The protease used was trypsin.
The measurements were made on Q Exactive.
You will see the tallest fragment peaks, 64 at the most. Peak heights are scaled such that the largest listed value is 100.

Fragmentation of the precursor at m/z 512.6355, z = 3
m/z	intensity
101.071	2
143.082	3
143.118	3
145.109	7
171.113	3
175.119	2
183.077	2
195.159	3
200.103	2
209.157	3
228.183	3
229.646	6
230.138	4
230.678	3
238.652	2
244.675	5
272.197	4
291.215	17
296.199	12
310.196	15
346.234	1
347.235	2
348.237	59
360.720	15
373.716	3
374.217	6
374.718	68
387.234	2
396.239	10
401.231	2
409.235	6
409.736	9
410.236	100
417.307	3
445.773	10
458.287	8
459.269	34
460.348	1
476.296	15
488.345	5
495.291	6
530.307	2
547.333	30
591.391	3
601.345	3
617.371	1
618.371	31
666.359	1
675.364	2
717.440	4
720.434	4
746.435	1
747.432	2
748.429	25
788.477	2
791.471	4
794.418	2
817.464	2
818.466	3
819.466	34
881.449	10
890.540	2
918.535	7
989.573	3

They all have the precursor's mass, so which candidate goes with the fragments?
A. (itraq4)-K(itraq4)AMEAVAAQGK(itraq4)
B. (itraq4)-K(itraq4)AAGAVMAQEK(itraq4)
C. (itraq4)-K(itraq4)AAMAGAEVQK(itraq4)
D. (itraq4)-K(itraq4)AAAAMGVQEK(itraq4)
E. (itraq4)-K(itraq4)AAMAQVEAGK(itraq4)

A
Matched b and y ions: 20 for A, 6 for B, 7 for C, 5 for D and 6 for E.

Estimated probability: 0.99
Peak annotations:
  101.071 Q immonium
  143.082 internal-AA
  143.118 internal-AV-CO
  145.109 tag ion
  171.113 internal-AV
  200.103 internal-AQ
  209.157 b1^2
  230.138 y3-NH3^2
  238.652 y3^2
  244.675 b2^2
  291.215 y1
  310.196 b3^2
  348.237 y2
  374.718 b4^2
  401.231 b5-H2O^2
  410.236 b5^2
  417.307 b1
  458.287 y3-H2O
  460.348 a2
  476.296 y3
  488.345 b2
  495.291 b7^2
  530.307 y4-NH3
  547.333 y4
  591.391 a3
  601.345 y5-NH3
  618.371 y5
  717.440 y6
  720.434 a4
  748.429 b4
  788.477 y7
  791.471 a5
  819.466 b5
  890.540 a6
  918.535 b6
  989.573 b7